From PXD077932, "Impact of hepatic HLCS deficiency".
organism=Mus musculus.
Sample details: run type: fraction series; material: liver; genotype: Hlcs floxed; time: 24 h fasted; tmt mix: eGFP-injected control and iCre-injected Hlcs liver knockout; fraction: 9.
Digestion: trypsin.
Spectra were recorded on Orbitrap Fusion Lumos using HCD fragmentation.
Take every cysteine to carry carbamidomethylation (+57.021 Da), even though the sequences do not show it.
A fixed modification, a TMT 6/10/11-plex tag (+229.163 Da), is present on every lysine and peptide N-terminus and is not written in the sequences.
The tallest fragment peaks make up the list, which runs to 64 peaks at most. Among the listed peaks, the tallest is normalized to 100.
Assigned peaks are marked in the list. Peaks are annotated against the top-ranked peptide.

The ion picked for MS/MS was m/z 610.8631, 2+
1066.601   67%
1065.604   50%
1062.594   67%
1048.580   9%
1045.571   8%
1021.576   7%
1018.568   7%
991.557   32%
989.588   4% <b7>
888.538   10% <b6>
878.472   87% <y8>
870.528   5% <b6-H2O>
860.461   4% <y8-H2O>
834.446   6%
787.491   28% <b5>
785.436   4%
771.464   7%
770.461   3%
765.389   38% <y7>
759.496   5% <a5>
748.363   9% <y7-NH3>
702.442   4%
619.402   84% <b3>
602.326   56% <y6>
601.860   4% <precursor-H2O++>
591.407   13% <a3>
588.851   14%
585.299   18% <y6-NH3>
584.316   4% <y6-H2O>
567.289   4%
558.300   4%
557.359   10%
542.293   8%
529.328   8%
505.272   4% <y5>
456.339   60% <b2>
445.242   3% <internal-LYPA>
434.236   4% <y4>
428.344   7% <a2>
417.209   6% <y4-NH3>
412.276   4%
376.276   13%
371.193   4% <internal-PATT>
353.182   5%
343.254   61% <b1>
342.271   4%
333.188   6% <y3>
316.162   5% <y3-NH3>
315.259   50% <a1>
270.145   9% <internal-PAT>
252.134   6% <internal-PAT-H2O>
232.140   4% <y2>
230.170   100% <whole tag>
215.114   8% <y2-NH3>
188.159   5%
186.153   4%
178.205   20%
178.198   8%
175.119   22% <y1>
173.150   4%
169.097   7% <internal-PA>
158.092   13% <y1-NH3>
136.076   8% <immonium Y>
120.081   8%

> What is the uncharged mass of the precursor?
The expression (m/z − 1.00728) × 2 evaluates to 1219.712 Da.

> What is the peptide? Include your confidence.
ILYPATTGR
Estimated confidence: confident

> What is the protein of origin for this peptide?
Peroxiredoxin-6 (Prdx6, O08709), residues 147 to 155.

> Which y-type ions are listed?
y1, y2, y3, y4, y5, y6, y7 and y8.